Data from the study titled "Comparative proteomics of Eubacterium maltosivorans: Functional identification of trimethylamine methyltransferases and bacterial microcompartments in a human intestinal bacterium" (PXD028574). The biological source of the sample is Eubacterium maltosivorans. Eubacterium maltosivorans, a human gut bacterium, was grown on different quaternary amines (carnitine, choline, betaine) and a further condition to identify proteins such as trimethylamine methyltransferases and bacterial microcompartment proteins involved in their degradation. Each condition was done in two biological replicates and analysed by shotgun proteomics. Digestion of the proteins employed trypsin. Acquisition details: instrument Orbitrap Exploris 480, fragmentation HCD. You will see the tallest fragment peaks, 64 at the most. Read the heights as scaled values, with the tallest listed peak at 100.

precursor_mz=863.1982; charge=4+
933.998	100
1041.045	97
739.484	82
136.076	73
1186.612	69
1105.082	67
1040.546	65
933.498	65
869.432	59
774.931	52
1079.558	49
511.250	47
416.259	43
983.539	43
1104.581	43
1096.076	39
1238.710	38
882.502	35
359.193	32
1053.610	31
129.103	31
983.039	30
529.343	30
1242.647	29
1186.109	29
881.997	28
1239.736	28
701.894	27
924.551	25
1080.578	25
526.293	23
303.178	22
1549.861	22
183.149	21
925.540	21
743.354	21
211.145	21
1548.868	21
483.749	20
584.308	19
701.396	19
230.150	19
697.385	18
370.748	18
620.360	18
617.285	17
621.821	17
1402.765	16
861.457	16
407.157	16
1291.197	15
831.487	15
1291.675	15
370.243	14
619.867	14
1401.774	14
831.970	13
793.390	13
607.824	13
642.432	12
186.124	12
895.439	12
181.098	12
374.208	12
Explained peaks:
- 303.18: y3 +AGR
- 416.26: y4 +I
- 529.34: y5 +I
- 642.43: y6 +L
- 739.48: y7 +P
- 370.24: y7^2
- 924.55: y9 +NA
- 1053.61: y10 +E
- 1238.71: y12 +GK
- 619.87: y12^2
- 1401.77: y13 +Y
- 701.40: y13^2
- 1548.87: y14 +F
- 774.93: y14^2
- 831.49: y15^2 +I
- 882.00: y16^2 +T
- 933.50: y17^2 +C
- 983.04: y18^2 +V
- 1040.55: y19^2 +D
- 1104.58: y20^2 +Q
- 1186.11: y21^2 +Y
- 1291.20: y23^2 +PL
- 230.15: b2 +TK
- 359.19: b3 +E
- 584.31: b6 +PGA
- 697.39: b7 +L
- 869.43: b9 +GD
- 483.75: b10^2 +P
- 1079.56: b11 +L
- 1242.65: b12 +Y
- 621.82: b12^2
- 743.35: b14^2 +QD
- 1096.08: y20-NH3^2
- 183.15: internal PL-CO
- 186.12: internal GK
- 211.15: internal PL
- 374.21: internal PLY
- 407.16: internal YQD
- 511.25: internal PGALGD
- 136.08: Y immonium
- 701.89: y13^2 13C
- 882.50: y16^2 13C
- 934.00: y17^2 13C
- 983.54: y18^2 13C
- 1041.05: y19^2 13C
- 1105.08: y20^2 13C
- 1186.61: y21^2 13C
- 1402.77: y13 13C
- 1549.86: y14 13C
Plausible peptides:
1. TKEPGALGDPLYQDVCTIFYGKENAPLIIAGR (99%)
Modifications: none; Chemical formula: C156H245N39O47S; Precursor mass error: -1.8 ppm; Bond coverage: 23 of 31; Protein's organism: Eubacterium maltosivorans; Measured neutral mass: 3448.764 Da; Residues the ladder does not order: T1-K2, P4-A6, G8-D9, G21-K22, N24-A25, A30-R32